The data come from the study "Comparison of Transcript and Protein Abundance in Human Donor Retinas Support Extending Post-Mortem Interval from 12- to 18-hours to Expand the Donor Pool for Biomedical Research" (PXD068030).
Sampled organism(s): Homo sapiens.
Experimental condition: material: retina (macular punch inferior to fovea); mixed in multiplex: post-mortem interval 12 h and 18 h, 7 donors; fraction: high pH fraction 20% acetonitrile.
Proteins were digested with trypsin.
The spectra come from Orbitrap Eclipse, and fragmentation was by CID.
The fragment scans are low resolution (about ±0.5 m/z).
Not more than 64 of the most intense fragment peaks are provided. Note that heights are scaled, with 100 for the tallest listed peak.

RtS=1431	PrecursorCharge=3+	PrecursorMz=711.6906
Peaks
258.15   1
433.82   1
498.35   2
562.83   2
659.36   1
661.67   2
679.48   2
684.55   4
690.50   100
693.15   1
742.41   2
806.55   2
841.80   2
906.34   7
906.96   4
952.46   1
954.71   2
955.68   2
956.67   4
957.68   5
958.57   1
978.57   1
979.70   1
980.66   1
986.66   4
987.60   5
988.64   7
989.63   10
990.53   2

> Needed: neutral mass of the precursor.
2132.050 Da, from (m/z − 1.00728) × 3.

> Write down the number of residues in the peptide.
13 amino acid residues.

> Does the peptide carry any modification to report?
Yes. Mods: a TMTpro tag on the N-terminus, a TMTpro tag on K1, carbamidomethylation on C5 and oxidation on M12.

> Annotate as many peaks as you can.
562.83: b(4)²⁺ | 742.41: b(7)²⁺ | 906.34: b(11)²⁺

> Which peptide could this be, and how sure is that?
[+304.2071]-K[+304.2071]EEEC[+57.0215]QAGAAEM[+15.9949]R 0.99

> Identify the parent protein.
CDK5 regulatory subunit-associated protein 3 (CDK5RAP3, Q96JB5), residues 146 to 158.

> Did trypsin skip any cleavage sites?
1, C-terminal to K1.

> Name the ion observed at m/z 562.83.
Identity of m/z 562.83: b(4)²⁺ - the first 4 residues (KEEE), charge 2+.